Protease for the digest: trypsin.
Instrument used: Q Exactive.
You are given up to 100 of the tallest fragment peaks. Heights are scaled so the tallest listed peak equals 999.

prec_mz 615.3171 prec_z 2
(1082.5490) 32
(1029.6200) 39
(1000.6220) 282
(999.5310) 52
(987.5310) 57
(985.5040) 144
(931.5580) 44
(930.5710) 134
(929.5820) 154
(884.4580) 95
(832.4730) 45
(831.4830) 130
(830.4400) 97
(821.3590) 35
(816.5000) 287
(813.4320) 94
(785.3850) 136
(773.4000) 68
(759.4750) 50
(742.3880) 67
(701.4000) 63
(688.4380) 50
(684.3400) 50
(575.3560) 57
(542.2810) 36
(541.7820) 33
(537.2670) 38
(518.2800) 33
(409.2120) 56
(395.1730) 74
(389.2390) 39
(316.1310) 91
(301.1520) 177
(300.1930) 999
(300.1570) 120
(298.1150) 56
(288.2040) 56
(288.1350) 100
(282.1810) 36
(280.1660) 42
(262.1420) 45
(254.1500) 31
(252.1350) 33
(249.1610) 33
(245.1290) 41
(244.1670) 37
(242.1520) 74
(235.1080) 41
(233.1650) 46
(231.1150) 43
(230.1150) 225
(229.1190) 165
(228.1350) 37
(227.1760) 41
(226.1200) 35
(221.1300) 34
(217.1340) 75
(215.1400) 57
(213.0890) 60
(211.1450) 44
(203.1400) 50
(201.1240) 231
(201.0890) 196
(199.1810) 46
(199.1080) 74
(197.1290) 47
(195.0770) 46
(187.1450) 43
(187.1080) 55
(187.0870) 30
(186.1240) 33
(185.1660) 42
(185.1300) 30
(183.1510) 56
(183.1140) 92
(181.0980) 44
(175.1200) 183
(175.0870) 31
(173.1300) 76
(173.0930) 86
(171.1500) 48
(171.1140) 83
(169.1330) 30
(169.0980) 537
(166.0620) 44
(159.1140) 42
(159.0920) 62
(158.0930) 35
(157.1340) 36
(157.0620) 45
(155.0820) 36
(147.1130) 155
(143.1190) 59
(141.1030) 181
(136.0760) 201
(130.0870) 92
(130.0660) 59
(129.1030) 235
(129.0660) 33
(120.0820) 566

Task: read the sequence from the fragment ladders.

For the precursor at m/z 615.3171 in charge state 2+, the neutral mass is 1228.620 Da.

y ions: C-terminus first, starting mass water plus a proton (19.018):
y1 147.1130: +128.0952 = K
y2 262.1420: +115.0290 = D
y3 409.2120: +147.0700 = F
y4 537.2670: +128.0550 = Q
y5 684.3400: +147.0730 = F
y6 785.3850: +101.0450 = T
y7 884.4580: +99.0730 = V
y8 985.5040: +101.0460 = T
y9 1082.5490: +97.0450 = P
From the last y ion to the whole peptide (MH+): 147.08 = F

It matches FPTVTFQFDK, which is 1228.613 Da by calculation.

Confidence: very high, 99%
Fragment assignments: 147.11 [y1] | 262.14 [y2] | 409.21 [y3] | 537.27 [y4] | 684.34 [y5] | 785.39 [y6] | 884.46 [y7] | 985.50 [y8] | 1082.55 [y9] | 541.78 [y9(2+)] | 245.13 [b2] | 129.10 [y1-18] | 130.09 [y1-17] | 217.13 [a2] | 120.08 [imm. F] | 542.28 [y9(2+) 13C]